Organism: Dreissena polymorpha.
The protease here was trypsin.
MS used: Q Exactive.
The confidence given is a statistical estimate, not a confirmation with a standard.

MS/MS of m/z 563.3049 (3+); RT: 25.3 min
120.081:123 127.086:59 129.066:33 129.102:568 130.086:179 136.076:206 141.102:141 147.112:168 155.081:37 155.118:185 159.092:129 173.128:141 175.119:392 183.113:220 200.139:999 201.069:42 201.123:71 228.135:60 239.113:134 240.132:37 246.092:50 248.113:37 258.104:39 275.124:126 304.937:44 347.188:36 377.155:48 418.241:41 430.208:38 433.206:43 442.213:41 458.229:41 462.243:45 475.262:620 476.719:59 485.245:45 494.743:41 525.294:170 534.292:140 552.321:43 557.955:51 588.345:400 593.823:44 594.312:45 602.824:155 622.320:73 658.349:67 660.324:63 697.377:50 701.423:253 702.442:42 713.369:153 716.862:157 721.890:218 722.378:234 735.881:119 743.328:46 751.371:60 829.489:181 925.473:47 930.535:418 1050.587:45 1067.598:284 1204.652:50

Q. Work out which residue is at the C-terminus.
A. That is arginine (R).

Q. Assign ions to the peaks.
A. 175.12 y1, 418.24 y4, 475.26 y5, 588.35 y6, 701.42 y7, 829.49 y8, 930.54 y9, 1067.60 y10, 534.29 y10²⁺, 1204.65 y11, 602.82 y11²⁺, 228.14 b2, 430.21 b7²⁺, 458.23 y5-NH3, 525.29 y10-H2O²⁺, 593.82 y11-H2O²⁺, 594.31 y11-NH3²⁺, 658.35 y12-NH3²⁺, 721.89 y13-H2O²⁺, 722.38 y13-NH3²⁺, 200.14 a2, 239.11 HT internal, 275.12 HH internal

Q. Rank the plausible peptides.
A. NIQQHHTQLLGSGVR
Confidence in the match: firm